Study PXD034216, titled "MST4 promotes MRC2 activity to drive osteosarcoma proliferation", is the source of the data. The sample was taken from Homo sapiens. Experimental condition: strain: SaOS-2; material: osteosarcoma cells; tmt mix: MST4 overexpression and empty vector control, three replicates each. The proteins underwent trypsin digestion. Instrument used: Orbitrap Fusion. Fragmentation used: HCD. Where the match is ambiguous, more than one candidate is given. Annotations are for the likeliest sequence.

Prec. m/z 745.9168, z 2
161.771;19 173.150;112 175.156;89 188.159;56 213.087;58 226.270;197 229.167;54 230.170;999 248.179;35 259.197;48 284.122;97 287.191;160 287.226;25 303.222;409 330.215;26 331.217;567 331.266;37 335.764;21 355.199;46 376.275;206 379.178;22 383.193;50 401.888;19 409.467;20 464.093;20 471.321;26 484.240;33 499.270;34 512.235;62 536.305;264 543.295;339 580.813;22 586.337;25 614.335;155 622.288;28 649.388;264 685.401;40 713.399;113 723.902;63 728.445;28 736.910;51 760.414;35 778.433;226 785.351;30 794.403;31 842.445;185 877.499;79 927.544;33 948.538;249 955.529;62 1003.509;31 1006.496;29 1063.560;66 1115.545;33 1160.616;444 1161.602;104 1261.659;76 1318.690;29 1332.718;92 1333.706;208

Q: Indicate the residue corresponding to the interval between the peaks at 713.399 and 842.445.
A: Between the peaks lies a gap of 129.046, matching glutamate (E), for which the residue mass is 129.043.

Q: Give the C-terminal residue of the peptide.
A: The residue is lysine (K).

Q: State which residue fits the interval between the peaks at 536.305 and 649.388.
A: It works out to 113.083, which fits leucine or isoleucine (L/I) (residue mass 113.084).

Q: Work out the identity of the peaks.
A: 376.275 y1 +K[+229.1629]; 536.305 y2 +C[+57.0215]; 649.388 y3 +L; 778.433 y4 +E; 877.499 y5 +V; 948.538 y6 +A; 1063.560 y7 +D; 1160.616 y8 +P; 580.813 y8^2+; 331.217 b1 +[+229.1629]-T; 543.295 b3 +PD; 614.335 b4 +A; 713.399 b5 +V; 842.445 b6 +E; 955.529 b7 +L; 760.414 y4-H2O; 303.222 a1; 586.337 a4; 736.910 parent-H2O^2+; 213.087 int(PD); 284.122 int(PDA); 383.193 int(PDAV); 512.235 int(PDAVE); 230.170 whole tag

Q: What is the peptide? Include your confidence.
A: [+229.1629]-TPDAVELC[+57.0215]K[+229.1629]
Est. probability: 99%

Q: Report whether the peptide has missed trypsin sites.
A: It has none.

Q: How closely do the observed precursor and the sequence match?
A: The error is -1.7 ppm, given a calculated m/z of 745.9181.

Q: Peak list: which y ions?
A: y1, y2, y3, y4, y5, y6, y7 and y8.

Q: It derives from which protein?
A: Acetyl-coenzyme A transporter 1 (SLC33A1, O00400), residues 489 to 497.